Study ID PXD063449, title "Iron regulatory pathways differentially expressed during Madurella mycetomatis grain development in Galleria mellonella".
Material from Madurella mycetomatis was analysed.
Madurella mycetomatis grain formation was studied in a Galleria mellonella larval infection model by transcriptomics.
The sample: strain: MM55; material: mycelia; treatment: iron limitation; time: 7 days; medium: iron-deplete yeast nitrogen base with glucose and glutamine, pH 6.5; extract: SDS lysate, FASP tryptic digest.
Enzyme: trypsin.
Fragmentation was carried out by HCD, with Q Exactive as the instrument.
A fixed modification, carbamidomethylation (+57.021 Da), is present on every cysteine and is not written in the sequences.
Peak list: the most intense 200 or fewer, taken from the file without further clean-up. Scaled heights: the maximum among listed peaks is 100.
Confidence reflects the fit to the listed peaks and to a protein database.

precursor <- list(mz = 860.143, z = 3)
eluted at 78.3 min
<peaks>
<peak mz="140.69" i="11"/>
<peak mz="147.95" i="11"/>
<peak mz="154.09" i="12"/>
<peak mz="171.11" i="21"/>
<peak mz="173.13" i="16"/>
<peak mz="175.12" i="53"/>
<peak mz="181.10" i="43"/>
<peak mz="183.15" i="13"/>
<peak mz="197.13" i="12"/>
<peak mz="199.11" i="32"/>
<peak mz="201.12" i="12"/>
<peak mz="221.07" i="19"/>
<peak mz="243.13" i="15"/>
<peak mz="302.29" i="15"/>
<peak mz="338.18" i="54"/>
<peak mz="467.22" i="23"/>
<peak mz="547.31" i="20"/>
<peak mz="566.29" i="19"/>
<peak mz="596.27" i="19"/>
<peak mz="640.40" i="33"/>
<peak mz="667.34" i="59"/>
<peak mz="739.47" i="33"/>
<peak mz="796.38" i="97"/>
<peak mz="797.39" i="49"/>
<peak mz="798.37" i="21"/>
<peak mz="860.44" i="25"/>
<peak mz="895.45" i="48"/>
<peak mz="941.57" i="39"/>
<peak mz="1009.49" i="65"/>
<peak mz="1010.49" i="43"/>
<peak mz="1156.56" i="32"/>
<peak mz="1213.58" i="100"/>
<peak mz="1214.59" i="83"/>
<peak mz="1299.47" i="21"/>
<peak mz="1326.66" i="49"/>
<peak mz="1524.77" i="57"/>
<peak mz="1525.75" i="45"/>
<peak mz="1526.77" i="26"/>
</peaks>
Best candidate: LKLGEVVTTIPTIGFNVETVEYR
Estimated probability: 99%
Next best: none close
Calculated monoisotopic mass: 2577.4054 Da
Bond coverage: 15 of 22
From protein: ADP-ribosylation factor (MMYC01_203001, A0A175W7B7)
Protein positions: 40-62
Taxon: Madurella mycetomatis
Precursor neutral mass: 2577.407 Da
Residues the ladder does not order: L1-V6, P11-T12
Annotation: internal LG (171.11); internal VT-CO (173.13); y1 (175.12); internal PT-H2O (181.10); internal PT (199.11); internal VT (201.12); y2 (338.18); y3 (467.22); y4 (566.29); b6 (640.40); y5 (667.34); b7 (739.47); y6 (796.38); y7 (895.45); b9 (941.57); y8 (1009.49); y8 isotope (1010.49); y9 (1156.56); y10 (1213.58); y10 isotope (1214.59); y11 (1326.66); y13 (1524.77)